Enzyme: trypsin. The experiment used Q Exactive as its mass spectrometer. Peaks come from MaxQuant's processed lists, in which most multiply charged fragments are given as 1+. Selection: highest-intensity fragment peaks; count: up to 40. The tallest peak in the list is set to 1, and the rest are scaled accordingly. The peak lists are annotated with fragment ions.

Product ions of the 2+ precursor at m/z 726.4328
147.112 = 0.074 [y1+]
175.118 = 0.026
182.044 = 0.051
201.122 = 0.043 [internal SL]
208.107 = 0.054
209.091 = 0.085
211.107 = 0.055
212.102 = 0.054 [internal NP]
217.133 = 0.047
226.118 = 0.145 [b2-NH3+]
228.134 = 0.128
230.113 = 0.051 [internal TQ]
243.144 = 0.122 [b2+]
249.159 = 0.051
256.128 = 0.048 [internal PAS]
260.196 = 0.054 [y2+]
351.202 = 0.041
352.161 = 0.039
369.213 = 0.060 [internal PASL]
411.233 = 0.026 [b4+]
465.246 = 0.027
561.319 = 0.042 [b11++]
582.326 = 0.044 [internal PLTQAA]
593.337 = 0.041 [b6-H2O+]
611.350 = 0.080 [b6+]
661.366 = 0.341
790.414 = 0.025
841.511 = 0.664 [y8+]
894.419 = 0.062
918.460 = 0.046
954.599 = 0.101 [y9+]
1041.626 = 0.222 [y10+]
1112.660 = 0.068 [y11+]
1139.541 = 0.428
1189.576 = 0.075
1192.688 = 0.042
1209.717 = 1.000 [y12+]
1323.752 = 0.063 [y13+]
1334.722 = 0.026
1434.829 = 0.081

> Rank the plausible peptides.
KNPASLPLTQAALK [99%]

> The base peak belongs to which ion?
You are looking at y12+ at m/z 1209.717, which corresponds to the last 12 residues (PASLPLTQAALK), charge 1+.

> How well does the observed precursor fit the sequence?
The error is +0.2 ppm relative to the theoretical m/z of 726.4327.

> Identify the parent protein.
Treacle protein (TCOF1, Q13428), residues 1065 to 1078.

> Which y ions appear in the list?
y1, y2, y8, y9, y10, y11, y12 and y13.